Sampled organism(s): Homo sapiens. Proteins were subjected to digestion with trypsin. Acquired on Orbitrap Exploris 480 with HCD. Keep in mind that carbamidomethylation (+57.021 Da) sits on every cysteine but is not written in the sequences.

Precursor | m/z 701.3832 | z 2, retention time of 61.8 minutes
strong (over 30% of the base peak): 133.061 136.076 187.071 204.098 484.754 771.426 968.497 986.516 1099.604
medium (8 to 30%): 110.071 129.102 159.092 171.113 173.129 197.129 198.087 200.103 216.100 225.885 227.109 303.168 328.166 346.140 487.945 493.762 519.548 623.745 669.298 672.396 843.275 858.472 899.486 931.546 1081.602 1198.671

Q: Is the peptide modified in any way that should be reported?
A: None to report.

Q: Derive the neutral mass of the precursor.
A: In daltons, 1400.752, from (m/z − 1.00728) × 2.

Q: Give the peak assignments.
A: 133.06 (y1), 204.10 (y2), 303.17 (y3), 771.43 (b7), 899.49 (b8), 986.52 (b9), 493.76 (b9++), 1099.60 (b10), 1198.67 (b11), 187.07 (y2-NH3), 484.75 (b9-H2O++), 171.11 (int(VA)), 198.09 (int(QS-H2O)), 200.10 (int(AQ)), 216.10 (int(QS))

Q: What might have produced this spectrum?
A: KELSEIAQSIVAN
Match probability: 99%

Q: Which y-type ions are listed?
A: y1, y2 and y3.

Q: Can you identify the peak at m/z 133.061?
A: m/z 133.061 corresponds to y1, i.e. the last residue (N), charge 1+.

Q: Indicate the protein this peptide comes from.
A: Fructose-bisphosphate aldolase B (ALDOB, P05062), residues 14 to 26.